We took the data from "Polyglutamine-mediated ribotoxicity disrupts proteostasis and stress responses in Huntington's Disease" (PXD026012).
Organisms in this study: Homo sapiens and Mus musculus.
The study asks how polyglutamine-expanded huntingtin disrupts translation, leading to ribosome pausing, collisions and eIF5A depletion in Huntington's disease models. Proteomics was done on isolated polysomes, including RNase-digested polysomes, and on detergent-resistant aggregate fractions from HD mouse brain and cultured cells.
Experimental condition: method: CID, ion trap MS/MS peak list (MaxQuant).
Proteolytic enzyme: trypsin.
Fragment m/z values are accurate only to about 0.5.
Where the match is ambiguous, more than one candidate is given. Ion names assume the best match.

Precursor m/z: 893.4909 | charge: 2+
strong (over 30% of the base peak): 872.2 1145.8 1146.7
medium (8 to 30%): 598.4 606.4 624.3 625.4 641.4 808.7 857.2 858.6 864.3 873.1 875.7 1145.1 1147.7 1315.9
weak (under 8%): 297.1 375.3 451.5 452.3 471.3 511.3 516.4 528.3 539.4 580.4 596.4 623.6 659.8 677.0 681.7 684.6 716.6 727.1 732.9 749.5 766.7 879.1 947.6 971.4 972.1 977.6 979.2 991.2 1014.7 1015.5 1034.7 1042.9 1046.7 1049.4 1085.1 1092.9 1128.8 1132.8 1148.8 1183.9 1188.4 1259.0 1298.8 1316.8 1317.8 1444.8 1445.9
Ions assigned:
ion	m/z
y3	375.3
y6	749.5
y7	864.3
y8	977.6
y10	1145.8
y11	1259.0
y12	1315.9
y13	1444.8
b5	528.3
b6	641.4
y10-NH3	1128.8
b5-NH3	511.3
b6-H2O	623.6
b6-NH3	624.3
y10 13C	1146.7
y12 13C	1316.8
Sequence: (+43.01)-GLKEGIPALDNFLDKL
Certainty: 0.65
Other contenders: GLK(+43.01)EGIPALDNFLDKL - 0.25